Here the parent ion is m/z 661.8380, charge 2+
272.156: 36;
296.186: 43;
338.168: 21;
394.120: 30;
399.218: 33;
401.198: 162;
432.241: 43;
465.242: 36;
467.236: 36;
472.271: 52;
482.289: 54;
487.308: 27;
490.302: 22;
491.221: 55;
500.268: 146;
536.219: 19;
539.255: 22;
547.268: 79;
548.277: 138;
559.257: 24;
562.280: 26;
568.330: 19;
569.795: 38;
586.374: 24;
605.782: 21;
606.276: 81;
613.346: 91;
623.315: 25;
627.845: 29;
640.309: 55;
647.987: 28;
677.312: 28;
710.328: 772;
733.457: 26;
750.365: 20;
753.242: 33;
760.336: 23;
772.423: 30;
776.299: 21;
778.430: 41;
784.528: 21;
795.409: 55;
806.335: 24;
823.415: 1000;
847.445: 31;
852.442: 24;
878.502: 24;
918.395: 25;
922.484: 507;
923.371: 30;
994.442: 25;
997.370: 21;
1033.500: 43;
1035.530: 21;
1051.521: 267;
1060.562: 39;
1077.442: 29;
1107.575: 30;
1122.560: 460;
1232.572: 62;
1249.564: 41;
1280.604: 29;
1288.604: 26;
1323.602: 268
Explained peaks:
y7 823.415
y6 710.328
y8 922.484
y10 1122.560
y9 1051.521
b4 401.198
b5 500.268
b6 613.346
y5 547.268
a5 472.271
y4 432.241
y9-H2O 1033.500
b3 272.156
YDD internal 394.120
What it could be:
1. SLAEVIYDDVAK	0.99
PTMs: none
Matched intensity: 66%
Cleavages seen: 7 of 11
Protein match: Phenylalanine--tRNA ligase, mitochondrial (PDIGIT_LOCUS12350, A0A9W4XY77)
Taxon: Periconia digitata
Observed mass: 1321.661 Da
Residues whose order the peaks leave open: S1-L2, D9-K12

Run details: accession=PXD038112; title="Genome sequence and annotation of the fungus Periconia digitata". The sample was prepared from Periconia digitata. Conditions of this sample: strain: Y3 (CNCM I-4278); material: mycelium. Enzyme used for proteolysis: trypsin. Spectra from timsTOF Pro.